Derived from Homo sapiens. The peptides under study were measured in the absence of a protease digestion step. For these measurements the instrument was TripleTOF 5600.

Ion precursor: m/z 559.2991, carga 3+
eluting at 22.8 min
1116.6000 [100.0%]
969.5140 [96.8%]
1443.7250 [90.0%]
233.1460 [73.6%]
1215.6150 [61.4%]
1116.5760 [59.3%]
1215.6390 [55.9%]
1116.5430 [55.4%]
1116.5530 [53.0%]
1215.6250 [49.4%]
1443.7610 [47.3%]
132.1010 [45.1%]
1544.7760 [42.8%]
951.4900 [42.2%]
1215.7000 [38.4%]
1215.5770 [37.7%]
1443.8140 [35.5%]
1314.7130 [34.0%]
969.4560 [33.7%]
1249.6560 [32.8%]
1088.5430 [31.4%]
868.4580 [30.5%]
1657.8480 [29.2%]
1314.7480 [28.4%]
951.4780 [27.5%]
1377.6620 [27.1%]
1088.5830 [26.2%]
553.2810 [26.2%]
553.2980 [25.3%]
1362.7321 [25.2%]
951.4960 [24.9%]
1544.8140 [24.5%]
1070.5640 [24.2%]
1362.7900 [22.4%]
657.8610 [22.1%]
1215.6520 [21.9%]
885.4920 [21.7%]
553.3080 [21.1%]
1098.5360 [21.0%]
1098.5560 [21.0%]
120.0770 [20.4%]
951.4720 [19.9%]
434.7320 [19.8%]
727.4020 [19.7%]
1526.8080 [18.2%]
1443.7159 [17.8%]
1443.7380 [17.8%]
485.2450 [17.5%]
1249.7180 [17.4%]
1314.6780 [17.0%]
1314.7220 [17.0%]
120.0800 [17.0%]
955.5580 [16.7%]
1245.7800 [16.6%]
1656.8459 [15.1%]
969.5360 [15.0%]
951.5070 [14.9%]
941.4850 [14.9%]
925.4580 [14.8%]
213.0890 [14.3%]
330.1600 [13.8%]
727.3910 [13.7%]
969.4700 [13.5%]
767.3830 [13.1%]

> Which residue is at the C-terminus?
Leucine or isoleucine [L/I].

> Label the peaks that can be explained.
132.1010 y1 +L, 233.1460 y2 +T, 868.4580 b7, 434.7320 b7++, 485.2450 b8++ +T, 1116.5530 b9 +F, 1215.6250 b10 +V, 1314.6780 b11 +V, 657.8610 b11++, 1443.7380 b12 +E, 1544.7760 b13 +T, 951.4780 b8-H2O, 1098.5560 b9-H2O, 553.2980 p-H2O+++, 120.0800 immonium F

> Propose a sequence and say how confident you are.
AIRHFENTFVVETL (confidence 99%)

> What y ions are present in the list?
y1 and y2.

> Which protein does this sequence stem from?
Integral membrane protein 2C (ITM2C, Q9NQX7), residues 249 to 262.

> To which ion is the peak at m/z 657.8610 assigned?
m/z 657.8610 is identified as b11++, representing the first 11 residues (AIRHFENTFVV), charge 2+.